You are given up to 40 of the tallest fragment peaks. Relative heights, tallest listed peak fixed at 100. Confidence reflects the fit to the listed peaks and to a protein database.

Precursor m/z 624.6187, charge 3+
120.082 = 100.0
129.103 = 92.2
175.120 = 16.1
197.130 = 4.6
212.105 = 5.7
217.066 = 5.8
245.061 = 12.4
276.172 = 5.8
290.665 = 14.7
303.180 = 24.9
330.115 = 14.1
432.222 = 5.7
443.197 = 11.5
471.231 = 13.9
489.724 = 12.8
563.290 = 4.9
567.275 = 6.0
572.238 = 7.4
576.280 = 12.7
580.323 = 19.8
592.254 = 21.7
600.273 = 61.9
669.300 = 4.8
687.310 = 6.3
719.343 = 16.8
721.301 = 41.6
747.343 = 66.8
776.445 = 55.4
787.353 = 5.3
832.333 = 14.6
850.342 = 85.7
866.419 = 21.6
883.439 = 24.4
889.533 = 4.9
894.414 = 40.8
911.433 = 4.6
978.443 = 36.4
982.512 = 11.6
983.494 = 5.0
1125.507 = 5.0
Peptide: M[Oxidation]D[Dehydrated]LLEFFKEEC[Carbamidomethyl]EQR
Confidence: strong
Other candidates: nothing close
Elemental formula: C81H122N20O27S2
Monoisotopic mass: 1870.8230 Da
Bond coverage: 11 of 13
Precursor neutral mass: 1870.834 Da
Residues the ladder does not order: M1-D2
Ions assigned: y1 175.120; y2 303.180; y3 432.222; y4 592.254; y5 721.301; y6 850.342; y7 978.443; y7²⁺ 489.724; y8 1125.507; b2 245.061; b4 471.231; b5 600.273; b6 747.343; b7 894.414; b9²⁺ 576.280; y6-H2O 832.333; b9-H2O²⁺ 567.275; a2 217.066; a7 866.419; int FK 276.172; F immonium 120.082

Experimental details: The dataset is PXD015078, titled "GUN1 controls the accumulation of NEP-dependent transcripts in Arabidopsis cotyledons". The sample was taken from Arabidopsis thaliana. Sample conditions: strain: Col-0; genotype: wild type; material: seedlings (cotyledons); treatment: lincomycin; time: 6 days after sowing; extract: soluble protein fraction. Protein digestion was performed with trypsin. MS used: Q Exactive.